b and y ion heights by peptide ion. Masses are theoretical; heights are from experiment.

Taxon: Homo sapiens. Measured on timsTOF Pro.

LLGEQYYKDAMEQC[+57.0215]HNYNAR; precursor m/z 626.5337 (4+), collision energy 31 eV
284.197,"56" (b3)
387.686,"42" (y6^2)
467.701,"61" (y7^2)
523.262,"30" (y4)
531.730,"56" (y8^2)
596.252,"65" (y9^2)
637.305,"100" (y5)
661.772,"14" (y10^2)
697.290,"44" (y11^2)
754.804,"48" (y12^2)
774.364,"81" (y6)
818.851,"54" (y13^2)
900.383,"15" (y14^2)
934.395,"70" (y7)
981.915,"81" (y15^2)
1062.453,"12" (y8)
1138.976,"50" (y18^2)
1191.496,"33" (y9)

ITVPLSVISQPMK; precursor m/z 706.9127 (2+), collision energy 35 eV
278.153,"83" (y2)
375.206,"72" (y3)
503.265,"28" (y4)
590.297,"62" (y5)
703.381,"38" (y6)
710.445,"38" (b7)
802.449,"34" (y7)
889.481,"69" (y8)
1002.565,"47" (y9)
1099.618,"100" (y10)
1198.686,"39" (y11)
1299.734,"14" (y12)

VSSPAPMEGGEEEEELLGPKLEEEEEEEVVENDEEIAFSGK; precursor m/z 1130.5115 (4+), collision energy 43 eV
291.166,"100" (y3)
438.235,"89" (y4)
442.230,"67" (b5)
509.272,"45" (y5)
539.282,"41" (b6)
619.780,"79" (y11^2)
622.356,"50" (y6)
670.323,"57" (b7)
718.849,"6" (y13^2)
751.398,"58" (y7)
783.370,"34" (y14^2)
799.365,"38" (b8)
880.441,"37" (y8)
976.934,"36" (y17^2)
995.468,"61" (y9)
1042.451,"25" (b11)
1109.511,"47" (y10)
1337.622,"6" (y12)
1339.614,"46" (y23^2)
1413.131,"37" (b26^2)
1591.708,"42" (b29^2)

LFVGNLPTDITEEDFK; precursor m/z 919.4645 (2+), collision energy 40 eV
261.160,"64" (b2)
409.208,"100" (y3)
531.293,"74" (b5)
538.251,"67" (y4)
644.377,"58" (b6)
768.341,"94" (y6)
881.425,"42" (y7)
1070.588,"92" (b10)
1194.552,"15" (y10)
1307.637,"28" (y11)
1478.701,"46" (y13)

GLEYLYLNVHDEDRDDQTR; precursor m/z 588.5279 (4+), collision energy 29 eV
300.155,"49" (b3)
404.225,"41" (y3)
453.207,"80" (y7^2)
517.729,"53" (y8^2)
519.252,"43" (y4)
575.242,"100" (y9^2)
576.303,"8" (b5)
643.771,"61" (y10^2)
750.327,"69" (y12^2)
806.869,"82" (y13^2)
888.401,"55" (y14^2)
944.943,"44" (y15^2)
966.493,"25" (b8)

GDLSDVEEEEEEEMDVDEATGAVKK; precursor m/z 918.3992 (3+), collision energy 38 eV
286.140,"48" (b3)
373.172,"63" (b4)
402.235,"83" (y8^2)
445.313,"82" (y4)
459.748,"44" (y9^2)
488.199,"45" (b5)
502.335,"44" (y5)
509.282,"53" (y10^2)
587.267,"93" (b6)
674.420,"79" (y7)
716.310,"31" (b7)
761.359,"100" (y14^2)
803.462,"19" (y8)
825.880,"83" (y15^2)
845.352,"17" (b8)
918.489,"35" (y9)
954.923,"44" (y17^2)
974.395,"60" (b9)
1019.444,"57" (y18^2)
1083.965,"72" (y19^2)
1103.438,"50" (b10)
1132.584,"60" (y11)
1133.499,"40" (y20^2)
1191.013,"38" (y21^2)
1234.529,"37" (y22^2)
1263.625,"19" (y12)

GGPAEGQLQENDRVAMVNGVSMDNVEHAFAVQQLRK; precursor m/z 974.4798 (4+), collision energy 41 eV
283.140,"46" (b4)
412.183,"82" (b5)
416.298,"50" (y3)
469.204,"54" (b6)
597.263,"72" (b7)
599.346,"100" (y10^2)
663.867,"50" (y11^2)
672.415,"32" (y5)
676.813,"67" (b13^2)
710.347,"45" (b8)
726.347,"89" (b14^2)
827.386,"43" (b16^2)
827.937,"8" (y14^2)
838.405,"68" (b9)
842.521,"53" (y7)
936.973,"80" (y16^2)
962.453,"57" (b19^2)
967.448,"59" (b10)
986.507,"46" (y17^2)
989.589,"32" (y8)
1015.018,"28" (y18^2)
1060.626,"58" (y9)
1072.039,"54" (y19^2)
1081.491,"52" (b11)
1121.573,"7" (y20^2)
1326.728,"88" (y11)
1407.711,"67" (y25^2)
1522.724,"19" (b15)

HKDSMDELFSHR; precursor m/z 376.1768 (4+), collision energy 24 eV
266.161,"57" (b2)
312.178,"48" (y2)
381.188,"47" (b3)
399.210,"75" (y3)
468.220,"65" (b4)
546.278,"100" (y4)
599.261,"44" (b5)
659.362,"26" (y5)
714.288,"31" (b6)
788.405,"69" (y6)
843.330,"48" (b7)
903.432,"39" (y7)

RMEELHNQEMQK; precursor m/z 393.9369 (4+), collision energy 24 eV
275.171,"35" (y2)
288.149,"65" (b2)
389.182,"52" (y6^2)
398.692,"33" (b6^2)
406.212,"33" (y3)
417.191,"100" (b3)
455.714,"86" (b7^2)
519.743,"66" (b8^2)
546.234,"58" (b4)
584.264,"78" (b9^2)
643.296,"33" (y10^2)
659.318,"61" (b5)
796.377,"27" (b6)
910.420,"15" (b7)

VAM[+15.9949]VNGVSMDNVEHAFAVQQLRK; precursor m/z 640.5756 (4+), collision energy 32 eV
531.260,"34" (b5)
544.357,"30" (y4)
588.281,"28" (b6)
663.867,"30" (y11^2)
672.415,"100" (y5)
771.484,"24" (y6)
827.937,"31" (y14^2)
842.521,"59" (y7)
936.973,"32" (y16^2)
986.507,"63" (y17^2)
989.589,"29" (y8)
1015.018,"59" (y18^2)
1326.728,"15" (y11)

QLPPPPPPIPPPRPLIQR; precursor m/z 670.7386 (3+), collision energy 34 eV
242.150,"29" (b2)
339.203,"26" (b3)
529.346,"3" (y4)
533.308,"9" (b5)
537.333,"49" (y9^2)
593.875,"27" (y10^2)
626.398,"18" (y5)
642.401,"24" (y11^2)
690.927,"100" (y12^2)
739.454,"43" (y13^2)
741.435,"29" (b14^2)
787.980,"35" (y14^2)
797.977,"42" (b15^2)
836.506,"26" (y15^2)
885.033,"7" (y16^2)
918.548,"22" (b17^2)
1073.658,"13" (y9)
1477.900,"8" (y13)

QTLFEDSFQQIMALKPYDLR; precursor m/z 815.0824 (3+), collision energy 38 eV
288.203,"44" (y2)
343.198,"34" (b3)
396.224,"55" (y6^2)
403.230,"42" (y3)
452.766,"43" (y7^2)
488.285,"40" (y8^2)
490.266,"15" (b4)
553.805,"43" (y9^2)
566.293,"21" (y4)
610.347,"37" (y10^2)
619.309,"22" (b5)
663.346,"100" (y5)
674.376,"44" (y11^2)
734.336,"9" (b6)
738.406,"43" (y12^2)
791.441,"45" (y6)
811.940,"27" (y13^2)
821.368,"13" (b7)
855.456,"22" (y14^2)
904.525,"44" (y7)
912.969,"89" (y15^2)
975.562,"46" (y8)
977.491,"39" (y16^2)
1051.025,"19" (y17^2)
1096.495,"19" (b9)
1106.603,"30" (y9)
1107.567,"37" (y18^2)
1158.091,"29" (y19^2)
1347.745,"43" (y11)

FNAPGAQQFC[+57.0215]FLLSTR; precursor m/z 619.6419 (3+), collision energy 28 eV
262.119,"63" (b2)
276.167,"96" (y2)
333.156,"100" (b3)
363.199,"34" (y3)
476.283,"50" (y4)
487.230,"50" (b5)
558.267,"55" (b6)
589.367,"30" (y5)
686.326,"45" (b7)
736.435,"35" (y6)
762.885,"71" (y13^2)
798.404,"26" (y14^2)
814.384,"39" (b8)
896.466,"13" (y7)
1043.534,"36" (y8)

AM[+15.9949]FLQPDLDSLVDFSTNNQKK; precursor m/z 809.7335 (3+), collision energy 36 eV
366.148,"50" (b3)
479.232,"29" (b4)
541.267,"100" (y9^2)
607.291,"40" (b5)
631.352,"61" (y5)
647.344,"46" (y11^2)
732.400,"22" (y6)
748.373,"37" (y13^2)
819.432,"46" (y7)
910.955,"50" (y16^2)
966.500,"50" (y8)
974.984,"50" (y17^2)
1031.526,"34" (y18^2)
1047.482,"72" (b9)
1081.527,"45" (y9)
1105.060,"47" (y19^2)